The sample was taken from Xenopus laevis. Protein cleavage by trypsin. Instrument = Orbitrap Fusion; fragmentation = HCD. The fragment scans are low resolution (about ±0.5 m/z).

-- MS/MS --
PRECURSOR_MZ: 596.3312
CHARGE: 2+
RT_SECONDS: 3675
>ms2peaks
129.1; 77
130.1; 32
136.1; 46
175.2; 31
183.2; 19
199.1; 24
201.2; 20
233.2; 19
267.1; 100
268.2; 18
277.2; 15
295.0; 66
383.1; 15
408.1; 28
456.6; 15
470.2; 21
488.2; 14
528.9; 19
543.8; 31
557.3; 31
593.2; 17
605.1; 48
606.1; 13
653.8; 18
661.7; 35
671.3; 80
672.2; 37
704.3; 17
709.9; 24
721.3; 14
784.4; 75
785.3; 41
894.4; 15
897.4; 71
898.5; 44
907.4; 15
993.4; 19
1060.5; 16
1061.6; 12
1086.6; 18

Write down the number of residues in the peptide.
The peptide has 10 residues.

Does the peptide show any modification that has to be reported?
No.

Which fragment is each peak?
175.2 y1; 470.2 y4; 557.3 y5; 671.3 y6; 784.4 y7; 897.4 y8; 1060.5 y9; 295.0 b2; 408.1 b3; 277.2 b2-H2O; 704.3 b6-H2O; 267.1 a2; 136.1 immonium Y; 672.2 y6 isotope; 785.3 y7 isotope; 898.5 y8 isotope; 1061.6 y9 isotope

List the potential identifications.
MYLINSPVVR
Confidence: 0.99

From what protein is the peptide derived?
Isoleucine--tRNA ligase, cytoplasmic (iars1.L, A0A1L8GP15), residues 625 to 634.

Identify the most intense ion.
The ion a2 gives the peak at m/z 267.1; it corresponds to the first 2 residues (MY), charge 1+, minus CO.

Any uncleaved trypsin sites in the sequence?
The peptide contains none.